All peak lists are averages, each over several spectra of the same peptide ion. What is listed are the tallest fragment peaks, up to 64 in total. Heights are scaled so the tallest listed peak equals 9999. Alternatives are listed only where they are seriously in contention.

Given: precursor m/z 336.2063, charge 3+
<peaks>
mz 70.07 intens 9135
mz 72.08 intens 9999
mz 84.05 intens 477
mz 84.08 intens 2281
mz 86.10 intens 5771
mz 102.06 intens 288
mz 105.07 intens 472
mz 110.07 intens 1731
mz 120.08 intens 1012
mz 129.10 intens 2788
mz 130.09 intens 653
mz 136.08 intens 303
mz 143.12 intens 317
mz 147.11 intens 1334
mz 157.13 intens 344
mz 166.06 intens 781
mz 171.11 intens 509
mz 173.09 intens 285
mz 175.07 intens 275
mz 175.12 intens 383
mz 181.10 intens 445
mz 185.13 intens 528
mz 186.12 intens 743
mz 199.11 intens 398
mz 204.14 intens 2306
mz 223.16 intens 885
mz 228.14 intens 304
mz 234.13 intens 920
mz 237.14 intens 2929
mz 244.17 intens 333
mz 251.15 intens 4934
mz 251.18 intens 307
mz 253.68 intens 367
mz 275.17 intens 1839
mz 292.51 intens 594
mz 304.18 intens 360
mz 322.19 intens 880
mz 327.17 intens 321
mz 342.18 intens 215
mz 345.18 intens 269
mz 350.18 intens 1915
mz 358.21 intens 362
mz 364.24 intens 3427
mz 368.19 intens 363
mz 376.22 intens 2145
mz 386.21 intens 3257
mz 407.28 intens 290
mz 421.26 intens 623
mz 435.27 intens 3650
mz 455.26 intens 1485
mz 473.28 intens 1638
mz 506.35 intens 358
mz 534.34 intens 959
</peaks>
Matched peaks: 147.11 (y1 +K) | 204.14 (y2 +G) | 275.17 (y3 +A) | 376.22 (y4 +T) | 473.28 (y5 +P) | 237.14 (y5++) | 251.15 (b2 +LH) | 364.24 (b3 +I) | 435.27 (b4 +A) | 534.34 (b5 +V) | 129.10 (y1-H2O) | 130.09 (y1-NH3) | 186.12 (y2-H2O) | 358.21 (y4-H2O) | 455.26 (y5-H2O) | 228.14 (y5-H2O++) | 223.16 (a2) | 407.28 (a4) | 506.35 (a5) | 143.12 (int AV-CO) | 157.13 (int IA-CO) | 171.11 (int AV) | 173.09 (int TA) | 181.10 (int PT-H2O) | 185.13 (int IA) | 199.11 (int PT) | 322.19 (int HIA) | 327.17 (int PTAG) | 421.26 (int HIAV) | 70.07 (P immonium) | 72.08 (V immonium) | 84.08 (K-NH3 immonium) | 86.10 (L/I immonium) | 110.07 (H immonium)
Possible sequences: {"LHIAVPTAGK": 0.99}
Molecular formula: C46H79N13O12 | Backbone bonds with an ion: 8 of 9

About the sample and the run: The biological material was derived from Escherichia coli. Acquired with HCD fragmentation.